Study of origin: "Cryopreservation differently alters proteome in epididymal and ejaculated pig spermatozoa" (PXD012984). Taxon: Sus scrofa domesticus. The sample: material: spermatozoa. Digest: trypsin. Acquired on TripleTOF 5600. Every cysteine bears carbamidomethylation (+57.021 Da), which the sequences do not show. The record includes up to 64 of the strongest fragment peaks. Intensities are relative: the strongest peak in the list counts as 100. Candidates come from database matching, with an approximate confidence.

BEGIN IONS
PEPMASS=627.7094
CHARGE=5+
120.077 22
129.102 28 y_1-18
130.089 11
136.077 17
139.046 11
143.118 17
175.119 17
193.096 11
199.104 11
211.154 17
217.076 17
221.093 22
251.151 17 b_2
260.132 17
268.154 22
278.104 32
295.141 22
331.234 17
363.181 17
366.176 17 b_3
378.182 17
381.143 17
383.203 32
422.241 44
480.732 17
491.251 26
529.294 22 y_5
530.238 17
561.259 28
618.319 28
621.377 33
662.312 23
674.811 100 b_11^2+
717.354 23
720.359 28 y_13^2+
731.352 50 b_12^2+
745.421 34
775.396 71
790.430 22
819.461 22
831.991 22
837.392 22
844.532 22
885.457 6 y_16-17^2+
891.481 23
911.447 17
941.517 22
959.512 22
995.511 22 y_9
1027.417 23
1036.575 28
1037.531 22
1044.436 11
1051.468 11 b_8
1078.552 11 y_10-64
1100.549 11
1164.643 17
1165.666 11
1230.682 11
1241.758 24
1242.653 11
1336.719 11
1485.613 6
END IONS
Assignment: LHDQLFHCPEALFSPSLM[Oxidation]HLESPGIDK [90%]
Modified residues: oxidation on M18
Monoisotopic mass: 3133.5001 Da
Precursor mass error: +3.3 ppm
Matched intensity: 22%
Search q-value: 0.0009
Residues the ladder does not order: L1-H2, Q4-C8, P9-A11, F13-S14, P15-M18, H19-S22, P23-K27